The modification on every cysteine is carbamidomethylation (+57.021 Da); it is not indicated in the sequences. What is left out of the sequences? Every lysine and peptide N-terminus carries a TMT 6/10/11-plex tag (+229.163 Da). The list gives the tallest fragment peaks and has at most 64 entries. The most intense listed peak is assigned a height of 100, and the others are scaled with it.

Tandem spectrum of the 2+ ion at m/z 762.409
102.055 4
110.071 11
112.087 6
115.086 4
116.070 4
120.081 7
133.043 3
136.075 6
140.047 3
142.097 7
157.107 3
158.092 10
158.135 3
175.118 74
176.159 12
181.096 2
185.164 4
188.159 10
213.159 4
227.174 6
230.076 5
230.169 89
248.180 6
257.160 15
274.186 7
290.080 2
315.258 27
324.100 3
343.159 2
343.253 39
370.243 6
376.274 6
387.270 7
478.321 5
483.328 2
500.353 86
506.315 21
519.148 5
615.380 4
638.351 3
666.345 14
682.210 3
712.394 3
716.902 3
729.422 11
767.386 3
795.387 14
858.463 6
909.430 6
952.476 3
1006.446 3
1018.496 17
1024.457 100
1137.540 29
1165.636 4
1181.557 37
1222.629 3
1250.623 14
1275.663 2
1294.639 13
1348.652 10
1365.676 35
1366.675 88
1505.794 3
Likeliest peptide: LYCENDLLVR (99%)
Calculated monoisotopic mass: 1522.8017 Da
Intensity explained: 74%
Bond coverage: 9 of 9
Source protein: Perlecan-like protein (NEMVEDRAFT_v1g213715, A7SKK7)
Residues: 221-230
Neutral mass: 1522.803 Da
Order taken from the database: none
Ion assignments: 175.118 (y1+), 274.186 (y2+), 387.270 (y3+), 500.353 (y4+), 615.380 (y5+), 729.422 (y6+), 858.463 (y7+), 1018.496 (y8+), 1181.557 (y9+), 343.253 (b1+), 506.315 (b2+), 666.345 (b3+), 795.387 (b4+), 909.430 (b5+), 1024.457 (b6+), 1137.540 (b7+), 1250.623 (b8+), 157.107 (y1-H2O+), 158.092 (y1-NH3+), 257.160 (y2-NH3+), 370.243 (y3-NH3+), 483.328 (y4-NH3+), 712.394 (y6-NH3+), 1006.446 (b6-H2O+), 315.258 (a1+), 478.321 (a2+), 638.351 (a3+), 1222.629 (a8+), 185.164 (int LV-CO), 213.159 (int LV), 227.174 (int LL), 230.076 (int ND), 290.080 (int CE), 324.100 (int YC), 343.159 (int NDL), 519.148 (int CEND), 102.055 (immonium E), 112.087 (immonium R-NH3), 133.043 (immonium C(cam)), 136.075 (immonium Y), 230.169 (cleaved tag)

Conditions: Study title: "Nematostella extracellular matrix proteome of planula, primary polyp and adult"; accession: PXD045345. The biological material was derived from Nematostella vectensis. Protease for the digest: trypsin. Instrument | Q Exactive.